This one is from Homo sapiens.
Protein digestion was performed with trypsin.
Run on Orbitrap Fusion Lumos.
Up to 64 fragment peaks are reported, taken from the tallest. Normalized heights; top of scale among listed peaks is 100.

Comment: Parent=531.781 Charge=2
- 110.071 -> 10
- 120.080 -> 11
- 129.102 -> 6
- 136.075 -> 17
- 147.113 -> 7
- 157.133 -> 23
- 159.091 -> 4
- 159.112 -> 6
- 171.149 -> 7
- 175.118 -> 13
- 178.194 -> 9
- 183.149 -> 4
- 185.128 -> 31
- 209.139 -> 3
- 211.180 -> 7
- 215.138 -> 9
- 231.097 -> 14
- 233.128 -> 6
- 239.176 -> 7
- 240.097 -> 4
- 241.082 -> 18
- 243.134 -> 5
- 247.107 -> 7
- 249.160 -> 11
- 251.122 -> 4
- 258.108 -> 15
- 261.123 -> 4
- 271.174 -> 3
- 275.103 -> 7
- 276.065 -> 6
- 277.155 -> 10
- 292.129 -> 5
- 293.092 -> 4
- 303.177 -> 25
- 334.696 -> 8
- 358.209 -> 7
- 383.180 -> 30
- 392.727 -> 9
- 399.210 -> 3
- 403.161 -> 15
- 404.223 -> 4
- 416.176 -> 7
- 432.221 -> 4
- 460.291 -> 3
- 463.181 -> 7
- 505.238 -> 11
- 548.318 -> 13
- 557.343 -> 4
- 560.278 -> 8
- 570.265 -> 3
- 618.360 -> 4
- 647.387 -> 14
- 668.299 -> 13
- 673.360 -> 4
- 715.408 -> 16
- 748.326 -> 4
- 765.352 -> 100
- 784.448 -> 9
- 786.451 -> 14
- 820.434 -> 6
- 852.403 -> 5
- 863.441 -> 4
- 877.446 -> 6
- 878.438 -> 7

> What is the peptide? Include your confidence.
ALIPYSDQR
Match confidence: 99%
Also possible: nothing close

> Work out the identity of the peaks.
136.075 [imm. Y], 157.133 [a2], 175.118 [y1], 185.128 [b2], 233.128 [int PY-28], 261.123 [int PY], 303.177 [y2], 383.180 [y6^2], 463.181 [int PYSD], 505.238 [y4], 668.299 [y5], 748.326 [y6-17], 765.352 [y6], 878.438 [y7]

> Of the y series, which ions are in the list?
y1, y2, y4, y5, y6 and y7.

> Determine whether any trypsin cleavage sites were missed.
The peptide contains none.